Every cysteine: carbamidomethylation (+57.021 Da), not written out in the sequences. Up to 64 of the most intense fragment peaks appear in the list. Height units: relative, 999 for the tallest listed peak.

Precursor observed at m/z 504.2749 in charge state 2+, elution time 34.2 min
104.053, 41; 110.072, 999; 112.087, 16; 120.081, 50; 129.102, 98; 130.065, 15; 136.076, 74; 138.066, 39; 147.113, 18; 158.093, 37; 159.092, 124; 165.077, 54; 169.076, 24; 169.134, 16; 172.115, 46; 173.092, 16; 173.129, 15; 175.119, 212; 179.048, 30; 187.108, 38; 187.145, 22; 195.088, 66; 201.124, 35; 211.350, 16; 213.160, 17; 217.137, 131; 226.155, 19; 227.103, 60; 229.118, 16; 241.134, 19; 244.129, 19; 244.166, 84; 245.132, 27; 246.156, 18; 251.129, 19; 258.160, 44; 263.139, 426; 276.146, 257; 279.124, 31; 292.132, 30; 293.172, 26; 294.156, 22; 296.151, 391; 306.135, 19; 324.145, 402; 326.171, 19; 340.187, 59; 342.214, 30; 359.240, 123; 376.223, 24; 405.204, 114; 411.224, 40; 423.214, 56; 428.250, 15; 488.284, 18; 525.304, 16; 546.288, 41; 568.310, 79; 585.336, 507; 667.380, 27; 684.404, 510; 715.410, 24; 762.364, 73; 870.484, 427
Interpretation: HWVPELAR - 99%
Mods: none | Elemental formula: C47H70N14O11 | Error: +0.4 ppm | Bonds covered: 7 of 7 | Measured neutral mass: 1006.535 Da | Termini: one end was not made by the enzyme | Residues whose order the peaks leave open: none
Peaks accounted for: 110.072 -> Imm-H; 684.404 -> y(6); 585.336 -> y(5); 870.484 -> y(7); 324.145 -> b(2); 296.151 -> a(2); 175.119 -> y(1); 159.092 -> Imm-W; 359.240 -> y(3); 405.204 -> b(3)-H2O; 568.310 -> y(5)-NH3; 227.103 -> PE internal; 340.187 -> PEL internal; 423.214 -> b(3); 411.224 -> PELA internal; 158.093 -> y(1)-NH3; 342.214 -> y(3)-NH3; 667.380 -> y(6)-NH3; 293.172 -> y(5)^2; 306.135 -> b(2)-H2O; 326.171 -> VPE internal; 488.284 -> y(4); 246.156 -> y(2); 112.087 -> Imm-R-NH3

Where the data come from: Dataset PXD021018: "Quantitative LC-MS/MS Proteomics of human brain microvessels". Sampled organism(s): Homo sapiens. Proteins were cut into peptides with trypsin. Acquisition details: instrument Q Exactive HF, fragmentation HCD.